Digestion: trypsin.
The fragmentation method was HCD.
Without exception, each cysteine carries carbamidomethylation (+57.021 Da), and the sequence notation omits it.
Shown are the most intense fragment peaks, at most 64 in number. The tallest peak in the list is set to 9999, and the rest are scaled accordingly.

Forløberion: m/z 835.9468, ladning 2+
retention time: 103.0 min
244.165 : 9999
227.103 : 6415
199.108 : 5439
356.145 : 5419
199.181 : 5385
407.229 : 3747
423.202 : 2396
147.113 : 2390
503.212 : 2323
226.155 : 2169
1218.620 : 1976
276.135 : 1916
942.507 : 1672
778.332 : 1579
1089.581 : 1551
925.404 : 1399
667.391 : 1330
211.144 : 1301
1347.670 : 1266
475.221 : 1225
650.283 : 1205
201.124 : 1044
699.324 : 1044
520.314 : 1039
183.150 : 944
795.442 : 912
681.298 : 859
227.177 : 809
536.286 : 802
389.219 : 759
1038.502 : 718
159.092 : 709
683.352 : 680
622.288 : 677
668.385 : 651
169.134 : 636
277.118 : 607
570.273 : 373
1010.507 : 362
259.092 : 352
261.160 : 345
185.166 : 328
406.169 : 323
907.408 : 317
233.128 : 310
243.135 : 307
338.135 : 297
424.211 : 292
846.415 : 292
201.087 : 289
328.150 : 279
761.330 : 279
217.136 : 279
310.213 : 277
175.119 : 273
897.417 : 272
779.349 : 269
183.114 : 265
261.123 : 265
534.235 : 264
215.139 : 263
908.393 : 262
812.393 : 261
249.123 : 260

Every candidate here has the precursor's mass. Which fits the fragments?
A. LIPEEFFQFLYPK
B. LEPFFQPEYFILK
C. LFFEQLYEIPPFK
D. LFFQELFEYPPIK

Option A: LIPEEFFQFLYPK. Looking at matched b and y ions, we get 11 for A, 2 for B, 2 for C and 3 for D.

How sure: 99%
Marked peaks:
m/z 244.165: y2
m/z 356.145: internal PEE
m/z 199.181: a2
m/z 407.229: y3
m/z 423.202: internal FFQ
m/z 147.113: y1
m/z 503.212: internal PEEF
m/z 226.155: y2-H2O
m/z 1218.620: y9
m/z 942.507: y7
m/z 1089.581: y8
m/z 667.391: y5
m/z 1347.670: y10
m/z 650.283: internal PEEFF
m/z 520.314: y4
m/z 795.442: y6
m/z 227.177: b2
m/z 536.286: internal FQFL
m/z 389.219: y3-H2O
m/z 570.273: internal FFQF
m/z 338.135: internal PEE-H2O